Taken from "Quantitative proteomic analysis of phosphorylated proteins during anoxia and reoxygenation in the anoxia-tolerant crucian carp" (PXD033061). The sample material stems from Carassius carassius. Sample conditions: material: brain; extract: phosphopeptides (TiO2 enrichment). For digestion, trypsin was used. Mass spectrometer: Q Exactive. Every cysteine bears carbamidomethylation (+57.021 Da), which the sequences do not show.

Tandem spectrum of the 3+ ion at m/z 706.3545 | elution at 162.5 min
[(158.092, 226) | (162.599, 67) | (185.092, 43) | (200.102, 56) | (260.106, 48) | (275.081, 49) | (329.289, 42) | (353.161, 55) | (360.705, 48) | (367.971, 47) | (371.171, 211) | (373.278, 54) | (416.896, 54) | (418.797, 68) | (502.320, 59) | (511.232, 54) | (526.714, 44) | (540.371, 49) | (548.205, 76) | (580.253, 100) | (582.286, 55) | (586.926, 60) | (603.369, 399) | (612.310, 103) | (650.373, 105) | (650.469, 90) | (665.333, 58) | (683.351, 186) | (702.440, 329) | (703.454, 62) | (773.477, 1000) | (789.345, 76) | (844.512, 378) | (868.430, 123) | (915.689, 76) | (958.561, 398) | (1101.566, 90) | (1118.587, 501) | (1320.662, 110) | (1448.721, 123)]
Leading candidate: NAPSWLGAAMCNAAVTELLK
Confidence: very high, 99%
Molecular formula: C92H149N25O28S2; Monoisotopic mass: 2116.0445 Da; Mass error: -1.4 ppm; Bond coverage: 12 of 19
Fragment assignments:
- y7+, 773.477
- y10+, 1118.587
- y5+, 603.369
- y9+, 958.561
- y8+, 844.512
- y6+, 702.440
- a2+, 158.092
- internal PSW, 371.171
- b9+, 868.430
- y14+, 1448.721
- y12+, 1320.662
- y17+++, 612.310
- y10-NH3+, 1101.566
- y4+, 502.320
- internal GAA, 200.102
- internal PSW-H2O, 353.161
- y3+, 373.278
- internal CN, 275.081
- internal PS, 185.092